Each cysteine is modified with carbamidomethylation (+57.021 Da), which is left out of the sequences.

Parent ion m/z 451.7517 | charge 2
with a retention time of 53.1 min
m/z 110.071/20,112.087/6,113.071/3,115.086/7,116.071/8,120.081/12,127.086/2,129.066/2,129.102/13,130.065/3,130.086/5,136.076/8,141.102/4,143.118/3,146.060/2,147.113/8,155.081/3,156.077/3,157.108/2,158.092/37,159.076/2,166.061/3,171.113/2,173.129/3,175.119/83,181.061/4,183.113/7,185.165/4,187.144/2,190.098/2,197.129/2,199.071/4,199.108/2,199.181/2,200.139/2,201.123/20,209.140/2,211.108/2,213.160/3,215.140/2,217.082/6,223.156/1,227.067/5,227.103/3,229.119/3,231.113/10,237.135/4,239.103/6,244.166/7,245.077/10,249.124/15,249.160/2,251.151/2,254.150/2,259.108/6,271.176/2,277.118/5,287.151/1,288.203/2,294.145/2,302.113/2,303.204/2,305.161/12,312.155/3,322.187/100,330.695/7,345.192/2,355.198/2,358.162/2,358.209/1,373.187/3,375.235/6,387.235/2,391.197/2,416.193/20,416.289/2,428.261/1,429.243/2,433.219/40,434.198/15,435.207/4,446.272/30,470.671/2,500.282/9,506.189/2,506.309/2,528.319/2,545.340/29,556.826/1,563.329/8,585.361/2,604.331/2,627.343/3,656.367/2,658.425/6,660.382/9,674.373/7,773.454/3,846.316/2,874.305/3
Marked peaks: 175.119 -> y1 +R, 288.203 -> y2 +L, 375.235 -> y3 +S, 446.272 -> y4 +A, 545.340 -> y5 +V, 658.425 -> y6 +I, 773.454 -> y7 +D, 245.077 -> b2 +ED, 358.162 -> b3 +I, 157.108 -> y1-H2O, 158.092 -> y1-NH3, 271.176 -> y2-NH3, 358.209 -> y3-NH3, 428.261 -> y4-H2O, 429.243 -> y4-NH3, 528.319 -> y5-NH3, 227.067 -> b2-H2O, 217.082 -> a2, 112.087 -> imm R-NH3
Sequence: EDIVASLR [0.99]
Modifications: none
Elemental formula: C38H67N11O14
Calculated mass: 901.4869 Da
Bond coverage: 7 of 7
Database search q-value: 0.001
Stretches of unproven order: none

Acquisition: The peptides come from proteins digested with trypsin. Run on Orbitrap Exploris 480, fragmented with HCD.